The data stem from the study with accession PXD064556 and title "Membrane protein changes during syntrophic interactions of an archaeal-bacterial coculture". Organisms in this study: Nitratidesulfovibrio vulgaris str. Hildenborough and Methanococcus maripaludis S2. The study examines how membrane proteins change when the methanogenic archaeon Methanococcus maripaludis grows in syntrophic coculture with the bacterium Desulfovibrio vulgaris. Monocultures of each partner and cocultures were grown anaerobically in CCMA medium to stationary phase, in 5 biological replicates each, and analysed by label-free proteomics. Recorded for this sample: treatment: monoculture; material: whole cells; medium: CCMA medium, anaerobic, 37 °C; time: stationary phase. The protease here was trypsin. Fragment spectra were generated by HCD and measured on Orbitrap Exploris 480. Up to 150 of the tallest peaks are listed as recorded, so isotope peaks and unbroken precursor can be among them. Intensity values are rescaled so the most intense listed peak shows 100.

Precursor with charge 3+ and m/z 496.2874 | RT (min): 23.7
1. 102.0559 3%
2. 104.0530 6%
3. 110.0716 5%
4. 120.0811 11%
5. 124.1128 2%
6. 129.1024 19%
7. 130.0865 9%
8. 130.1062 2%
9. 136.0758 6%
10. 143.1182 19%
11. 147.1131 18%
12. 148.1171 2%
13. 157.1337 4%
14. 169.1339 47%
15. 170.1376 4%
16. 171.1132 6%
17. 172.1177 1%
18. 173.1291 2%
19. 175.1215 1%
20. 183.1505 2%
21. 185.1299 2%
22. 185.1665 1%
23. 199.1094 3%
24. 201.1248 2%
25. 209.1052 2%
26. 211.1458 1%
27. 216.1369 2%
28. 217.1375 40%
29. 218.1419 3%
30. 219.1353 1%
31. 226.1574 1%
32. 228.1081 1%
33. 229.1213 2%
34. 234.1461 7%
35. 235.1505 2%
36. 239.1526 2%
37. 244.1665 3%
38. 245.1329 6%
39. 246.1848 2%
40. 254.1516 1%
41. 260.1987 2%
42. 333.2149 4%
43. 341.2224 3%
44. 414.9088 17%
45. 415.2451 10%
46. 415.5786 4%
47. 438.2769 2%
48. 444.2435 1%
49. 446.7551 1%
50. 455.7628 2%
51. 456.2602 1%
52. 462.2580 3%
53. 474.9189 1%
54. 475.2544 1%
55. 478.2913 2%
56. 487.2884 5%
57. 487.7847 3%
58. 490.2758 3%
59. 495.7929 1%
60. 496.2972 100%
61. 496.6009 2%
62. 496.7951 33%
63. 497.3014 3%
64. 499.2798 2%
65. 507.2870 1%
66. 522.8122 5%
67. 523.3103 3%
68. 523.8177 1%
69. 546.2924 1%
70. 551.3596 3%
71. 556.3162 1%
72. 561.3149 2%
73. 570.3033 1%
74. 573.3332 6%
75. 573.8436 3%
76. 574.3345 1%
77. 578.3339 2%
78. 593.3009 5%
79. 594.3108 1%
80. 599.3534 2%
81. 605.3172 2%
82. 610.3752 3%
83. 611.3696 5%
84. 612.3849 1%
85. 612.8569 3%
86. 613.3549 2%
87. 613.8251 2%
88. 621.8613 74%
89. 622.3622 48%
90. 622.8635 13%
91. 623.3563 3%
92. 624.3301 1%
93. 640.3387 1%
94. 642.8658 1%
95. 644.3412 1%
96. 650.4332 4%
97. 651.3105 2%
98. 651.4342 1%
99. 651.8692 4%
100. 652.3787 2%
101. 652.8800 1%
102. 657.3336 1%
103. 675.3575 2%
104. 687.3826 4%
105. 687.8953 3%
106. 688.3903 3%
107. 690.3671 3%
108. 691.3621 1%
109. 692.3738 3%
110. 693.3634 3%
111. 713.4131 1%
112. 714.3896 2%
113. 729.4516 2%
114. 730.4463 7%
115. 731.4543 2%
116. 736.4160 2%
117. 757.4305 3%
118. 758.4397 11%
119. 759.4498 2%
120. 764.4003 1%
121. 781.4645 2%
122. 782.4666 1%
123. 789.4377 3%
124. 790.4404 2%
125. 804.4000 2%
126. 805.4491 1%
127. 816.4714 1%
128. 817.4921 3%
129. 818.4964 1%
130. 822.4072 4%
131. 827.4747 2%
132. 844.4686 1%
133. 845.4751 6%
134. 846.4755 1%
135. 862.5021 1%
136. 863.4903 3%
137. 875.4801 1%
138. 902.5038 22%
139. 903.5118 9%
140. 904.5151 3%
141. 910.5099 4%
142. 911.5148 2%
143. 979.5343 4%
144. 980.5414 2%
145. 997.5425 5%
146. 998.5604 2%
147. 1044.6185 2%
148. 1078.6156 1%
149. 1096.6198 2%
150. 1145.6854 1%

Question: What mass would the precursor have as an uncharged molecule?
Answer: 1485.840 Da, from (m/z − 1.00728) × 3.

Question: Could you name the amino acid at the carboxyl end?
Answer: Lysine, written K.

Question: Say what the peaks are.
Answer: 147.1131 = y1 +K, 246.1848 = y2 +V, 333.2149 = y3 +S, 462.2580 = y4 +E, 593.3009 = y5 +M, 692.3738 = y6 +V, 805.4491 = y7 +L, 902.5038 = y8 +P, 1044.6185 = y9 +K(+14.02), 522.8122 = y9 2+, 573.3332 = y10 2+ +T, 621.8613 = y11 2+ +P, 414.9088 = y11 3+, 687.3826 = y12 2+ +M, 245.1329 = b2 +LM, 129.1024 = y1-H2O, 130.0865 = y1-NH3, 444.2435 = y4-H2O, 612.8569 = y11-H2O 2+, 217.1375 = a2, 490.2758 = parent-H2O 3+, 171.1132 = internal PT-CO, 183.1505 = internal PL-CO, 199.1094 = internal PT, 211.1458 = internal PL, 226.1574 = internal TK(+14.02)-H2O, 244.1665 = internal TK(+14.02), 341.2224 = internal PTK(+14.02), 551.3596 = internal PTK(+14.02)PL, 657.3336 = internal PLVMES, 102.0559 = imm E, 104.0530 = imm M, 130.1062 = y1-H2O isotope, 148.1171 = y1 isotope, 172.1177 = internal PT-CO isotope, 218.1419 = a2 isotope, 415.2451 = y11 3+ isotope, 415.5786 = y11 3+ 2nd isotope, 523.3103 = y9 2+ isotope, 613.3549 = y11-H2O 2+ isotope, 622.3622 = y11 2+ isotope, 622.8635 = y11 2+ 2nd isotope, 903.5118 = y8 isotope, 904.5151 = y8 2nd isotope

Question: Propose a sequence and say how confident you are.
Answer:
1. LMPTK(+14.02)PLVMESVK	90%